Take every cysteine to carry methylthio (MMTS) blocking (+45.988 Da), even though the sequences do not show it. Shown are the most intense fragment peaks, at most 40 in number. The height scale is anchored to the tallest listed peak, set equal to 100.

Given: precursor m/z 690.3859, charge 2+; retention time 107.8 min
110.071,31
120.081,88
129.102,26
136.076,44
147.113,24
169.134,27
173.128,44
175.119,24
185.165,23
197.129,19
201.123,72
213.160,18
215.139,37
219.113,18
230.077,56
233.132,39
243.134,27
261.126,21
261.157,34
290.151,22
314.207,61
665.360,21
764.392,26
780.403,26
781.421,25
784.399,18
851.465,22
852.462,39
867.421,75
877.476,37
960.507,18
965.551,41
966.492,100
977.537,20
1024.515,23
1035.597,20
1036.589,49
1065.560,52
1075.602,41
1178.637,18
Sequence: SLLVVSDLFTER selected as M+1
Certainty: probable
Theoretical neutral mass: 1377.7504 Da
Precursor neutral mass: 1378.757 Da (M+1 peak)
Residues whose order the peaks leave open: S1-L2, S6-D7, L8-T10
Fragment ions: 120.081 [imm(F)]; 173.128 [a2]; 175.119 [y1]; 185.165 [int(LV-CO)]; 201.123 [b2]; 213.160 [int(LV)]; 314.207 [b3]; 665.360 [y5]; 867.421 [y7]; 966.492 [y8]; 1065.560 [y9]; 1075.602 [b10]; 1178.637 [y10]

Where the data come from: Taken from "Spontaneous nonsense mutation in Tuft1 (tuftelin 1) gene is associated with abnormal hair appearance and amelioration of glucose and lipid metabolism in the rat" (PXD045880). Sample origin: Rattus norvegicus. Experimental condition: strain: BXH6 recombinant inbred; material: liver; genotype: Tuft1 nonsense mutant. Digestion was done with trypsin. The instrument was Orbitrap Exploris 480, and the fragmentation method was HCD.